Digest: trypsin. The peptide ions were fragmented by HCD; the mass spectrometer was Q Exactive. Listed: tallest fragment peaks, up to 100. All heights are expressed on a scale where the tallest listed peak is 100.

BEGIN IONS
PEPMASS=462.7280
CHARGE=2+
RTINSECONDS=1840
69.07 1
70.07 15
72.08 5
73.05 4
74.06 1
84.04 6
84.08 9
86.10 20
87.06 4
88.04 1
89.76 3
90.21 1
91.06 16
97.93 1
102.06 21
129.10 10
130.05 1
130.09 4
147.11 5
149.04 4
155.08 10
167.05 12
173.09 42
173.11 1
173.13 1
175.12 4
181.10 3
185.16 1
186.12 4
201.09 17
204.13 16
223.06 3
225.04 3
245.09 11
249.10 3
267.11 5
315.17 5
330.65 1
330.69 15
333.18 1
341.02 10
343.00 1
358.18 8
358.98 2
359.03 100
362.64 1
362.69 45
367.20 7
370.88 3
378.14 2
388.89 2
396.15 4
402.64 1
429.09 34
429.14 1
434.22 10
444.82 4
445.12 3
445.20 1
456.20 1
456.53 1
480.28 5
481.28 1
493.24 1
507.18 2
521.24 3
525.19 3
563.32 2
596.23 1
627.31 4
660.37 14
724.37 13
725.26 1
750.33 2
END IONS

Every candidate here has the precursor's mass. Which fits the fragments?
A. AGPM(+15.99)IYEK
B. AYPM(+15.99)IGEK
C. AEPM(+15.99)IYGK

C, AEPM(+15.99)IYGK. The counts of b and y ions that match are 1 for A, 2 for B and 8 for C.

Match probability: 0.99
Fragment assignments:
* 362.69 = y6(2+)
* 173.09 = a2
* 102.06 = E immonium
* 86.10 = L/I immonium
* 201.09 = b2
* 204.13 = y2
* 330.69 = y6-CH4SO(2+)
* 70.07 = P immonium
* 660.37 = y6-CH4SO
* 724.37 = y6
* 129.10 = y1-H2O
* 84.08 = K-NH3 immonium
* 358.18 = int PM(+15.99)I
* 367.20 = y3
* 84.04 = E-H2O immonium
* 147.11 = y1
* 480.28 = y4
* 627.31 = y5
* 130.09 = y1-NH3
* 186.12 = y2-H2O
* 563.32 = y5-CH4SO